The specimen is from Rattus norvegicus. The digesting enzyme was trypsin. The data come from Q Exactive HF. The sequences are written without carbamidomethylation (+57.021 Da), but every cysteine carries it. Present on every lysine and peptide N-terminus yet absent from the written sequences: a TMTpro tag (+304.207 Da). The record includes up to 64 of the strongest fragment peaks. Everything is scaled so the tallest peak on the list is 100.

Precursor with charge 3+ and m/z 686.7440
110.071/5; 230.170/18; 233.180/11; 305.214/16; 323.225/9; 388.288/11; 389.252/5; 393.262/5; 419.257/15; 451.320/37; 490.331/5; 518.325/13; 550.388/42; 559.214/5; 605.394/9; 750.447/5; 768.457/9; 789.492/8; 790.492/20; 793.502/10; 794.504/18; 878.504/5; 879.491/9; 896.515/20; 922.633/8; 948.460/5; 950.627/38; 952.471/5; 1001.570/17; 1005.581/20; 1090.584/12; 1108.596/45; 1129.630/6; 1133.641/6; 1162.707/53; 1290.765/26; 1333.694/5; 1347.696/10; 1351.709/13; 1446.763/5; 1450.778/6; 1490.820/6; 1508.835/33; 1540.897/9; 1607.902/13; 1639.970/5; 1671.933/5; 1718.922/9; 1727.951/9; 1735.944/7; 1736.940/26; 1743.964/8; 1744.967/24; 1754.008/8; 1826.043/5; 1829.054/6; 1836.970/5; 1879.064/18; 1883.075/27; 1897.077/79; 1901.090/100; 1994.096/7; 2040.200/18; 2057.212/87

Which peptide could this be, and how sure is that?
NVKPDQW(diox)VK
Probability correct: 90%

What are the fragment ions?
* 451.320 = y1
* 550.388 = y2
* 768.457 = y3
* 896.515 = y4
* 1108.596 = y6
* 1540.897 = y7
* 1639.970 = y8
* 419.257 = b1
* 518.325 = b2
* 950.627 = b3
* 1162.707 = b5
* 1290.765 = b6
* 1508.835 = b7
* 1607.902 = b8
* 750.447 = y3-H2O
* 878.504 = y4-H2O
* 879.491 = y4-NH3
* 1090.584 = y6-H2O
* 1490.820 = b7-H2O
* 490.331 = a2
* 922.633 = a3
* 559.214 = int PDQW(diox)
* 305.214 = whole tag

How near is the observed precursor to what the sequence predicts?
Calc. m/z 686.7436, error +0.5 ppm.

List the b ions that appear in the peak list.
b1, b2, b3, b5, b6, b7 and b8.

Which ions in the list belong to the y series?
y1, y2, y3, y4, y6, y7 and y8.

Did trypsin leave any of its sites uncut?
Zero.